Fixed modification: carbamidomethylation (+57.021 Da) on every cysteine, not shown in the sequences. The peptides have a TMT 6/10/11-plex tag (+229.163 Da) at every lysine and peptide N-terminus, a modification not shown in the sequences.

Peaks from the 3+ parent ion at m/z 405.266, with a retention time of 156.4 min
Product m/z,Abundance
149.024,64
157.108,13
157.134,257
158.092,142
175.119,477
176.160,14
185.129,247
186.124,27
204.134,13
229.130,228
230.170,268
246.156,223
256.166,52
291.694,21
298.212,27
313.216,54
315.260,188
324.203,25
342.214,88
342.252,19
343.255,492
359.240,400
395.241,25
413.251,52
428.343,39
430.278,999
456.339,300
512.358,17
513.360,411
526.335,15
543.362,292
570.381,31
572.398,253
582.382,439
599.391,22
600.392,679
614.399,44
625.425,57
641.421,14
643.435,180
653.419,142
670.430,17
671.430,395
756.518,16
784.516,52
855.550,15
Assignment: LLGSALALAR
Assignment confidence: confident
Mods: only the fixed ones | Formula: C52[13C]4H101N14[15N]O14 | Theoretical neutral mass: 1212.7757 Da | Backbone bonds with an ion: 9 of 9 | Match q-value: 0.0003 | Species: Homo sapiens | Neutral mass: 1212.776 Da | Order not shown by the fragments: none
Peak labels: 430.278 y4, 600.392 b4, 343.255 b1, 175.119 y1, 582.382 b4-H2O, 513.360 b3, 359.240 y3, 671.430 b5, 456.339 b2, 543.362 y5, 230.170 tag ion, 157.134 int AL-CO, 572.398 a4, 185.129 int AL, 229.130 y2-NH3, 246.156 y2, 315.260 a1, 643.435 a5, 158.092 y1-NH3, 653.419 b5-H2O, 342.214 y3-NH3, 784.516 b6, 413.251 y4-NH3, 256.166 int ALA, 614.399 y6, 428.343 a2, 298.212 int LAL, 756.518 a6, 526.335 y5-NH3, 855.550 b7, 157.108 y1-H2O

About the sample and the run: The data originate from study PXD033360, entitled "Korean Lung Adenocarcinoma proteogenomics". This sample is of Homo sapiens origin. The digestion used trypsin. The peptide ions were fragmented by HCD; the mass spectrometer was Q Exactive.